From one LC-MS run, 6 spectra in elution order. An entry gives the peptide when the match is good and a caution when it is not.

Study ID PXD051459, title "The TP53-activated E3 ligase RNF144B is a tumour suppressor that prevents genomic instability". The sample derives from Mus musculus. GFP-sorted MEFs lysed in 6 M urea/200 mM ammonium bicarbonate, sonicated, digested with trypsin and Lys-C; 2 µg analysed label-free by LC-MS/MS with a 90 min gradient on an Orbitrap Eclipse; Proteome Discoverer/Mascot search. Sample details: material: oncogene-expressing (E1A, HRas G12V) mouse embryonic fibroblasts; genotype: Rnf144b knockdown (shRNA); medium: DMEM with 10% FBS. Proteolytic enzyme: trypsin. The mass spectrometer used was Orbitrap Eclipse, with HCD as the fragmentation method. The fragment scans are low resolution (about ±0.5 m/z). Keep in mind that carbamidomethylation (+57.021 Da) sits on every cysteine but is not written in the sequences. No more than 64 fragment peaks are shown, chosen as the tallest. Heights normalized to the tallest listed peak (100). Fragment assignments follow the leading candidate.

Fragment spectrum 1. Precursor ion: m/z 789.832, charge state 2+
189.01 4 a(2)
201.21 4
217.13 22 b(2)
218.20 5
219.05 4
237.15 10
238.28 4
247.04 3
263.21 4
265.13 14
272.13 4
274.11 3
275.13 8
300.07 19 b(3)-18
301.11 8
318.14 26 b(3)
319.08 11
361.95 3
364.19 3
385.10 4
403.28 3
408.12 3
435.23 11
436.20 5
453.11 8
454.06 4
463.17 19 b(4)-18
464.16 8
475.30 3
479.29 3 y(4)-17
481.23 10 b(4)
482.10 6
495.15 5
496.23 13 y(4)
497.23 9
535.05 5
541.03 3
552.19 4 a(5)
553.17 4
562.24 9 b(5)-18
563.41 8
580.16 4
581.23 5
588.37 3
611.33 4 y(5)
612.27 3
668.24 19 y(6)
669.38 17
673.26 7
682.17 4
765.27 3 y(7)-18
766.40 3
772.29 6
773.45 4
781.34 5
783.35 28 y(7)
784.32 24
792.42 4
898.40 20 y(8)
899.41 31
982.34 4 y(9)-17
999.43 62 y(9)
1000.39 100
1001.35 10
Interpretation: TDTYVTDN(deam)GDGTYR
Reliability: fairly confident
From protein: Filamin-C (Flnc, Q8VHX6)
Taxon: Mus musculus
Measured neutral mass: 1577.649 Da

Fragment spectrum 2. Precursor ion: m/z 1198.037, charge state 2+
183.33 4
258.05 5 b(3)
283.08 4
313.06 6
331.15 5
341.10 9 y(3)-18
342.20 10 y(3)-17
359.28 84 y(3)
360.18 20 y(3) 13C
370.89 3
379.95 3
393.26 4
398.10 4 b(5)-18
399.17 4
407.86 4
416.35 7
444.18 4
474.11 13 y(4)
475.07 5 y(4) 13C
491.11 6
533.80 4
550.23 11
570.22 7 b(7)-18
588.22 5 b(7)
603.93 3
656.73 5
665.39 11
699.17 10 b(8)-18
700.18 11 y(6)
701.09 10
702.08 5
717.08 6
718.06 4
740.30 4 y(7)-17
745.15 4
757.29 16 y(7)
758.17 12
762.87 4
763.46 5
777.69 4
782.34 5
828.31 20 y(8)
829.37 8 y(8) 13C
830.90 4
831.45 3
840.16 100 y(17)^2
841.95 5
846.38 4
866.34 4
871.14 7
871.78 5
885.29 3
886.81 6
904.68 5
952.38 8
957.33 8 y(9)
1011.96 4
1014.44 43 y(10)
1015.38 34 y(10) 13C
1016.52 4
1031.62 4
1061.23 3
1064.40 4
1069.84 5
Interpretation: SGIGTGDEPGPQGLN(deam)GEAGPEDPSR
Reliability: fairly confident
From protein: Protein phosphatase 1G (Ppm1g, Q61074)
Taxon: Mus musculus
Measured neutral mass: 2394.059 Da

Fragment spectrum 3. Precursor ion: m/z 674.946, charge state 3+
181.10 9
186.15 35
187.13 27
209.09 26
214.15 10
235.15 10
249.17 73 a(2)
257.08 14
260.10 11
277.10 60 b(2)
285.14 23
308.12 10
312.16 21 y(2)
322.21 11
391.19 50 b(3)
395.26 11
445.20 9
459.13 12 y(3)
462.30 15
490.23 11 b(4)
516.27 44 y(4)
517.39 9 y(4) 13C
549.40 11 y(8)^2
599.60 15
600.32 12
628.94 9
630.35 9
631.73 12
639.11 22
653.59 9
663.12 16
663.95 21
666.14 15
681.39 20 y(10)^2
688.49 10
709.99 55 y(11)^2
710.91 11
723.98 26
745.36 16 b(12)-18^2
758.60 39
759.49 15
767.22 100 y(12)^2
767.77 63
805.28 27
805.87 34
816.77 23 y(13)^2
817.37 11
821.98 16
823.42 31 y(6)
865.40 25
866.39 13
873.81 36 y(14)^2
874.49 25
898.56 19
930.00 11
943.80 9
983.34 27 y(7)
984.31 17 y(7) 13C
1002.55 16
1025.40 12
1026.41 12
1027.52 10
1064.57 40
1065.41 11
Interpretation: FENVN(deam)GYTNCCFGFHR
Reliability: fairly confident
From protein: Asparagine synthetase [glutamine-hydrolyzing] (Asns, Q61024)
Taxon: Mus musculus
Measured neutral mass: 2021.816 Da

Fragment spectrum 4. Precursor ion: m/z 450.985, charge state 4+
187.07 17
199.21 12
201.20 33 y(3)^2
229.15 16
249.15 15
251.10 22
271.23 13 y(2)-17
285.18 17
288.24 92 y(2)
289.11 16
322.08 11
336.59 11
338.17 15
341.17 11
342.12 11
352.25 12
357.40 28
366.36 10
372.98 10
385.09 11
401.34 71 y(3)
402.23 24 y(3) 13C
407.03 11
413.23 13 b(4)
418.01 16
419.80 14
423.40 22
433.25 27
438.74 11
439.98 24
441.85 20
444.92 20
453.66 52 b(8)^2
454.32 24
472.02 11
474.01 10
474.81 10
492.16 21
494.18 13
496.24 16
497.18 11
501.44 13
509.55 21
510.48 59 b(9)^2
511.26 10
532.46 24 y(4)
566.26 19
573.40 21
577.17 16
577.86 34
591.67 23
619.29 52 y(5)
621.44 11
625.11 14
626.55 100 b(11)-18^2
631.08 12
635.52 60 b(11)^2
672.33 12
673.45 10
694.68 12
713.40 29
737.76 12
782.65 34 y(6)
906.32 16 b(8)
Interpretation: AGFHLNEHLYSMIIR
Reliability: confident
From protein: Calpain small subunit 1 (Capns1, O88456)
Taxon: Mus musculus
Measured neutral mass: 1799.911 Da
Peptide ends: one end was not made by the enzyme

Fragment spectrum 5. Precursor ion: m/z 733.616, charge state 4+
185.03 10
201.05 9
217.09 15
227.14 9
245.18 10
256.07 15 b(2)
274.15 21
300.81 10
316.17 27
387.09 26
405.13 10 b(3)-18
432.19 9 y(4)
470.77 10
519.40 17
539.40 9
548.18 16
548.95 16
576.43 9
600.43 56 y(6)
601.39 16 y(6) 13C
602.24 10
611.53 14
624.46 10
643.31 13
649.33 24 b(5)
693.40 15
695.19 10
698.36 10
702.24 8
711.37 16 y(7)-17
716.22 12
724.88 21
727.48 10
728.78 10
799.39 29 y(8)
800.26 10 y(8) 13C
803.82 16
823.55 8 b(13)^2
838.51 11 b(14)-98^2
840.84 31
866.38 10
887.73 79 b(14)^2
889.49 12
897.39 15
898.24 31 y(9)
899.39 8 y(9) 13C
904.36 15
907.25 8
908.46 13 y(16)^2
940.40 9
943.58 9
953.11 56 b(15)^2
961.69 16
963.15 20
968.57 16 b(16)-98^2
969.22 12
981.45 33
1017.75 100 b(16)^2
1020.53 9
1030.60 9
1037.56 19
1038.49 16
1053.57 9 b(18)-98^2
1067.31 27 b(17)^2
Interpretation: RVS(ph)PEPELQLRPYQMEVAQPALDGK
Reliability: fairly confident
From protein: Interferon-induced helicase C domain-containing protein 1 (Ifih1, Q8R5F7)
Taxon: Mus musculus
Measured neutral mass: 2930.435 Da

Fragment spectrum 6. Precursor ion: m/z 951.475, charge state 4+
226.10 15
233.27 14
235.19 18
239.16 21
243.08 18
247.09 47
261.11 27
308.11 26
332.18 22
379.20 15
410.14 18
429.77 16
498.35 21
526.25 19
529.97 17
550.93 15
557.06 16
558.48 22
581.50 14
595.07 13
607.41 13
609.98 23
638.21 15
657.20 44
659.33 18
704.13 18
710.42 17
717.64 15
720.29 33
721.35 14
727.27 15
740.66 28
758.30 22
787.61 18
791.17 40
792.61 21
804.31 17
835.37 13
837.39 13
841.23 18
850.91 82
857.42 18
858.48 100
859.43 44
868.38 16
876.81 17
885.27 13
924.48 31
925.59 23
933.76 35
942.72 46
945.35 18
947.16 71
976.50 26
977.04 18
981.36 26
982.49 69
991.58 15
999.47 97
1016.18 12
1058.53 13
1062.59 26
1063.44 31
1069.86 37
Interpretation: no confident match
Measured neutral mass: 3801.871 Da